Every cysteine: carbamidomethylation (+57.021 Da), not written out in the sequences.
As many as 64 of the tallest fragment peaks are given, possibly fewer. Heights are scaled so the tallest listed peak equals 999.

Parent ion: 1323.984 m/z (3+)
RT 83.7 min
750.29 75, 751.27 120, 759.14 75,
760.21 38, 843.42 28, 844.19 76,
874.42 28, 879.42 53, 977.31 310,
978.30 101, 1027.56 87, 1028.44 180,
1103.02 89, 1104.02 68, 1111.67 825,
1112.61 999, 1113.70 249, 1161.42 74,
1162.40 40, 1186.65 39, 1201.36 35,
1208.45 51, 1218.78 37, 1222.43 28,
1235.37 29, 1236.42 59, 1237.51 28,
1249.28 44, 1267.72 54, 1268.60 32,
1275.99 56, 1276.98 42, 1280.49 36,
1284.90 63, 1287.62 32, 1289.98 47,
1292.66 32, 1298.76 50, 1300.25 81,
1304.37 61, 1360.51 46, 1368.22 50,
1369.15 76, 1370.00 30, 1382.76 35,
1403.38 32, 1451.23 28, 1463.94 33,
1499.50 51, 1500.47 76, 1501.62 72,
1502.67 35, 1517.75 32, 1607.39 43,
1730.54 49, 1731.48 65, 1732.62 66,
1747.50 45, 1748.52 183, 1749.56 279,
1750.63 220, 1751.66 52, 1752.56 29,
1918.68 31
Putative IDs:
1. LFATEATSDWLNANN[Deamidated]VPATPVAWPSQEGQNPSLSSIR - 0.35
2. LFATEATSDWLNAN[Deamidated]NVPATPVAWPSQEGQNPSLSSIR - 0.20
3. LFATEATSDWLNANNVPATPVAWPSQEGQN[Deamidated]PSLSSIR - 0.15
4. LFATEATSDWLN[Deamidated]ANNVPATPVAWPSQEGQNPSLSSIR - 0.10
Neutral mass: 3968.930 Da
Fragment matches for the first candidate:
1111.67 y21^2+
977.31 y18^2+
1748.52 b16
1103.02 y21-NH3^2+ or y21-H2O^2+
1027.56 y19^2+
1368.22 y26^2+
1218.78 y23^2+
843.42 y15^2+

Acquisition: Conditions of this sample: material: liver. enzyme=trypsin. For these spectra the fragmentation method was CID. Expect fragment mass errors of up to 0.5 m/z.